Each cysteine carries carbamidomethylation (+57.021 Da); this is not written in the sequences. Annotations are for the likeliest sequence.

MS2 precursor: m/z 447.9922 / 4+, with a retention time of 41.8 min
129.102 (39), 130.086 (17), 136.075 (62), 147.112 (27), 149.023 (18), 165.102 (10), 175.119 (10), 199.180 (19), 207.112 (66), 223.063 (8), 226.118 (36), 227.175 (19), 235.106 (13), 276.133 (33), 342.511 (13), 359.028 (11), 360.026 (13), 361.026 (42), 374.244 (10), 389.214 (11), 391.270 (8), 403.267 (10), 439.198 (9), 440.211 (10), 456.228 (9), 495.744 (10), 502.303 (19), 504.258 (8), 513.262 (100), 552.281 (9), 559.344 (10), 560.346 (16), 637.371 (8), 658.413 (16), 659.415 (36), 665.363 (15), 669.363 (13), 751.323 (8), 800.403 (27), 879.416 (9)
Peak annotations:
| m/z | ion |
|---|---|
| 129.10 | y1-18 |
| 130.09 | y1-17 |
| 136.08 | Imm-Y |
| 147.11 | y1 |
| 199.18 | a2 |
| 226.12 | int PQ |
| 227.18 | b2 |
| 276.13 | int FQ |
| 342.51 | y9^3 |
| 374.24 | b3 |
| 403.27 | y4 |
| 439.20 | int FQY |
| 456.23 | y8-17^2 |
| 502.30 | b4 |
| 504.26 | y9-18^2 |
| 513.26 | y9^2 |
| 552.28 | int LFQY |
| 637.37 | a5 |
| 665.36 | b5 |
| 669.36 | y6 |
| 800.40 | y7 |
What it could be:
  LLFQYVPQMHEGAKK 0.99
Modified residues: none
Molecular formula: C83H129N21O21S
Monoisotopic mass: 1787.9393 Da
Precursor mass error: +0.2 ppm
Share of listed intensity explained: 61%
Bonds covered: 9 of 14

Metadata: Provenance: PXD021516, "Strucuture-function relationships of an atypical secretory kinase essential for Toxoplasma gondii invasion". Sample source (organism): Toxoplasma gondii GT1. The protein sample was treated with trypsin for digestion. Mass spectrometer: Q Exactive Plus.